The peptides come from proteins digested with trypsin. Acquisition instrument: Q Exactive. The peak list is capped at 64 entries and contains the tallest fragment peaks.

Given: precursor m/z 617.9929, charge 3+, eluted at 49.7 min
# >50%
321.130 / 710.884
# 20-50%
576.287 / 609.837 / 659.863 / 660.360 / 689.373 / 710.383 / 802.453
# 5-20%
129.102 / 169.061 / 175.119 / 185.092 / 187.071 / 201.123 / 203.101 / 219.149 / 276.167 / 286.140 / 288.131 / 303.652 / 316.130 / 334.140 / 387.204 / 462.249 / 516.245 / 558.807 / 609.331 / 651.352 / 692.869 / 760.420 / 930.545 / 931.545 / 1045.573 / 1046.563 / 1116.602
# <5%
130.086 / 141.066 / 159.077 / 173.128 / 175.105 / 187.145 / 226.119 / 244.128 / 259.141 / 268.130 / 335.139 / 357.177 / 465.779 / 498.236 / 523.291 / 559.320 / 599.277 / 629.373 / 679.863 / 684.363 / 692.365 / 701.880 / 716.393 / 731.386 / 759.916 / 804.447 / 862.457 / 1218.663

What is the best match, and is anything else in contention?
EGFVTTTADKLINWTR (prob. 0.99)

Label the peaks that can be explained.
159.077 = a2+; 169.061 = b2-H2O+; 173.128 = internal-VT-CO; 175.119 = y1+; 185.092 = internal-TT-H2O; 187.071 = b2+; 201.123 = internal-VT; 203.101 = internal-TT; 244.128 = internal-DK; 259.141 = y2-NH3+; 276.167 = y2+; 288.131 = internal-WT; 316.130 = b3-H2O+; 334.140 = b3+; 462.249 = y3+; 465.779 = y7++; 516.245 = b5-H2O+; 523.291 = y8++; 558.807 = y9++; 576.287 = y4+; 609.331 = y10++; 651.352 = y11-NH3++; 659.863 = y11++; 660.360 = y11++ M+1; 689.373 = y5+; 701.880 = y12-NH3++; 710.383 = y12++; 759.916 = y13++; 802.453 = y6+; 930.545 = y7+; 931.545 = y7+ M+1; 1045.573 = y8+; 1116.602 = y9+

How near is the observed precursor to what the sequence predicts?
Compared with the calculated m/z (617.9915), the error amounts to +2.3 ppm.

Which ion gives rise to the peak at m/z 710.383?
At m/z 710.383: y12++, corresponding to the last 12 residues (TTTADKLINWTR), charge 2+.

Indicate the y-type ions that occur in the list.
y1, y2, y3, y4, y5, y6, y7, y8, y9, y10, y11, y12 and y13.

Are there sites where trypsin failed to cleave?
Yes; the enzyme missed 1, after K10.